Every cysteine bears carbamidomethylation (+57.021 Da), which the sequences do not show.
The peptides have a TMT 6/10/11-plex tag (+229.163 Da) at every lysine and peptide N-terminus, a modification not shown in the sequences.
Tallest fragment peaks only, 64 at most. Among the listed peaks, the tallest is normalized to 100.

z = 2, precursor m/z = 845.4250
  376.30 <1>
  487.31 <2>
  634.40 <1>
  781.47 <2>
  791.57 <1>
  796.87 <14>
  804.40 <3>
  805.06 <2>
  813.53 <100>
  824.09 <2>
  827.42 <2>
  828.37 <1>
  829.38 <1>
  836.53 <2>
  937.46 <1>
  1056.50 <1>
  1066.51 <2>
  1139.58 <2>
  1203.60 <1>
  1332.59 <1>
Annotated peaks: y1 376.30; b2 487.31; b3 634.40; b6 937.46; b7 1066.51
Leading candidate: QEFSSEEM[+15.9949]TK
Reliability: fairly high, 90%
Also possible: nothing close
Modifications: oxidation on M8; Molecular formula: C66[13C]8H118N14[15N]2O26S; Precursor mass error: +1.3 ppm; Bonds covered: 5 of 9; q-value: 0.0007; Measured neutral mass: 1688.835 Da; Residues the ladder does not order: Q1-E2, S4-E6, M8-T9

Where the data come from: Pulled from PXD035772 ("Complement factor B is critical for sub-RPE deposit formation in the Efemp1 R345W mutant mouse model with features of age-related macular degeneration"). This one is from Mus musculus. Protease: trypsin. Run on Orbitrap Fusion Lumos, fragmented with CID. MS2 resolution: low (0.5 m/z tolerance).